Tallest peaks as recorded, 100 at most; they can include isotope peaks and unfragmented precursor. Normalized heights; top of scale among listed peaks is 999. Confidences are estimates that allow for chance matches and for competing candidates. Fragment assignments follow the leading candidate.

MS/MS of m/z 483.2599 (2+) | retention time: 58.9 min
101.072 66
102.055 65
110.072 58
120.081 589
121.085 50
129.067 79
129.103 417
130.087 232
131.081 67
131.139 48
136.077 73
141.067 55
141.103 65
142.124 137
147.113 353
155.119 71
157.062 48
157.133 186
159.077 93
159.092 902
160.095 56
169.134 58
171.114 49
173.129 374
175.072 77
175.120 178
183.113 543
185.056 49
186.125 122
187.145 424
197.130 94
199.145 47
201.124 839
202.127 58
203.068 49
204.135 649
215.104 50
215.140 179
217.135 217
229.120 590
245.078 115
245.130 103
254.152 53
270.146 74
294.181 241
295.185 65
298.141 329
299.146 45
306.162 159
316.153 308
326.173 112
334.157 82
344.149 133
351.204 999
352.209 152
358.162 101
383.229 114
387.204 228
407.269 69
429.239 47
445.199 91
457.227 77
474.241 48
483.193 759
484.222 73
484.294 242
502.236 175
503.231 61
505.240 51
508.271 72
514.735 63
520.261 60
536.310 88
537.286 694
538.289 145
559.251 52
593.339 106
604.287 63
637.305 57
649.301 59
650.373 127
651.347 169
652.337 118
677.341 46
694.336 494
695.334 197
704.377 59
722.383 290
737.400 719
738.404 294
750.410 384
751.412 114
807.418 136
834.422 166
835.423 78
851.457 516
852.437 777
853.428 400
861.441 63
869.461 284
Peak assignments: 120.081 is immonium F | 121.085 is immonium F+i | 129.103 is y1-H2O | 130.087 is y1-NH3 | 147.113 is y1 | 159.092 is immonium W | 160.095 is immonium W+i | 175.072 is int. DS-CO | 185.056 is int. DS-H2O | 186.125 is y2-H2O | 201.124 is a2 | 202.127 is a2+i | 203.068 is int. DS | 204.135 is y2 | 229.120 is b2 | 298.141 is b3-H2O | 299.146 is b3-H2O+i | 306.162 is int. WF-CO | 316.153 is b3 | 334.157 is int. WF | 351.204 is y3 | 352.209 is y3+i | 387.204 is int. SLW | 429.239 is b4 | 502.236 is int. DSLW | 520.261 is y4-NH3 | 537.286 is y4 | 538.289 is y4+i | 650.373 is y5 | 737.400 is y6 | 738.404 is y6+i | 834.422 is y7-H2O | 835.423 is y7-H2O+i | 852.437 is y7
Candidate: LDSLWFGK (almost certain)
Modifications: none; Chemical formula: C47H68N10O12; Calculated mass: 964.5018 Da; Precursor mass error: +3.5 ppm; Matched intensity: 52%; Bond coverage: 7 of 7; From protein: Altered inheritance of mitochondria protein 32 (AIM32, Q04689); Residues: 274-281; Taxon: Saccharomyces cerevisiae; Observed mass: 964.505 Da

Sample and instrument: Organism: Saccharomyces cerevisiae. Conditions of this sample: material: mitochondria; genotype: fmp40 deletion; method: Orbitrap Exploris 480, DDA positive mode. Cleaved with trypsin. The spectra were recorded with HCD fragmentation.